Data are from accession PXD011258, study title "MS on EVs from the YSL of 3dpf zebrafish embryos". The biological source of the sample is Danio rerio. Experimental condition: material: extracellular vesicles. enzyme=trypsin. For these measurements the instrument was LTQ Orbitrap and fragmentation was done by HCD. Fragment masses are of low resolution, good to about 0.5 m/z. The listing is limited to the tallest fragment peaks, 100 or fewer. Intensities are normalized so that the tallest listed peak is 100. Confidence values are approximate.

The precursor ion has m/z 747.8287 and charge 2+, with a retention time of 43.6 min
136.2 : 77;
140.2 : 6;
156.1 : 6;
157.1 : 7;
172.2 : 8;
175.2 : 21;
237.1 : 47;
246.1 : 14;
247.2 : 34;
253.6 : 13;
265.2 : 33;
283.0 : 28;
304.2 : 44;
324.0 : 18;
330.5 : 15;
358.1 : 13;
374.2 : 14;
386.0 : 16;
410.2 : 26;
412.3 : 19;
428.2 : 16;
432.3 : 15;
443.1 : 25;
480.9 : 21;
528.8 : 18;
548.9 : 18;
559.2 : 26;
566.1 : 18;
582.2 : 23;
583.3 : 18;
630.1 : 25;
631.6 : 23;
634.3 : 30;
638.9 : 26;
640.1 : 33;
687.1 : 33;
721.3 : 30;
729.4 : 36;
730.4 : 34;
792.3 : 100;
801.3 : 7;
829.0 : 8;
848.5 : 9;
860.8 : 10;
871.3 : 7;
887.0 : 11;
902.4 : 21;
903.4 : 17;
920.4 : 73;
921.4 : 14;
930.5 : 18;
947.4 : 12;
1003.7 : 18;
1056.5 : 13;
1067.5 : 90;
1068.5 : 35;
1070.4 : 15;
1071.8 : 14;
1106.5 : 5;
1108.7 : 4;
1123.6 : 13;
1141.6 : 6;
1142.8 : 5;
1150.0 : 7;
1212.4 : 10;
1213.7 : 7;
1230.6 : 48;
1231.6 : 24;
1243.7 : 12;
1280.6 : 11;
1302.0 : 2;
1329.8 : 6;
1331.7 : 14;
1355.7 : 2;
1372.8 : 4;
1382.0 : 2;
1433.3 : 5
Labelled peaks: 792.3: y7, 1067.5: y9, 920.4: y8, 1230.6: y10, 237.1: a2, 304.2: y2, 1068.5: y9 13C, 265.2: b2, 634.3: y5, 721.3: y6, 410.2: b3-H2O, 1231.6: y10 13C, 902.4: y8-H2O, 175.2: y1, 930.5: b8-H2O, 428.2: b3, 432.3: y3, 1331.7: y11, 921.4: y8 13C, 157.1: y1-H2O, 1213.7: y10-NH3
Call: YTYFQASSDQER
Estimated probability: 99%
Calculated mass: 1493.6423 Da
Backbone bonds with an ion: 10 of 11
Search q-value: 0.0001
Precursor neutral mass: 1493.643 Da